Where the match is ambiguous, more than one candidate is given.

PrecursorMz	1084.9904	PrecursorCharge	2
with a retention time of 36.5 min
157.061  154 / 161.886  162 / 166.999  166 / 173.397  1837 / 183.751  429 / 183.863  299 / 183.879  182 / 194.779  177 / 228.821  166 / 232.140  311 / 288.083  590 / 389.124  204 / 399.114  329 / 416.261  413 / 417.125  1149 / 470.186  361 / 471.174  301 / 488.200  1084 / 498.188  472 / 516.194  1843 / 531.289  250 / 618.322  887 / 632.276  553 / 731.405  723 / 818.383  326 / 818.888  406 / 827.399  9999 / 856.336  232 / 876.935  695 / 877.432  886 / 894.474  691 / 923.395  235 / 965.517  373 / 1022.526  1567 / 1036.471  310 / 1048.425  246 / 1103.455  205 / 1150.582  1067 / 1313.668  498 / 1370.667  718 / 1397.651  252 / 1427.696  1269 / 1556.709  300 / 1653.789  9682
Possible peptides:
  N(deam)GDEVPEGGYQGAYISDLAGR [98%]
Formula: C92H137N25O36 | Mass error: +0.2 ppm | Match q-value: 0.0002 | Protein: Arginine--tRNA ligase (argS, A0A0D8FYN6) | Observed mass: 2167.966 Da | Stretches of unproven order: N1-D3, P6-E7, L18-A19, G20-R21
Interpreted peaks: 232.140 y2 | 416.261 y4 | 531.289 y5 | 618.322 y6 | 731.405 y7 | 894.474 y8 | 965.517 y9 | 1022.526 y10 | 1150.582 y11 | 1313.668 y12 | 1370.667 y13 | 1427.696 y14 | 1653.789 y16 | 827.399 y16 2+ | 876.935 y17 2+ | 288.083 b3 | 417.125 b4 | 516.194 b5 | 856.336 b9 | 877.432 y8-NH3 | 818.383 y16-H2O 2+ | 818.888 y16-NH3 2+ | 399.114 b4-H2O | 498.188 b5-H2O | 488.200 a5

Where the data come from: Sample organism: Ferrimicrobium acidiphilum DSM 19497. Sample details: run type: fraction series; strain: DSM 19497; material: cells; fraction: basic reverse phase fraction 06. Digest: trypsin. Instrument = Orbitrap Fusion; fragmentation = HCD.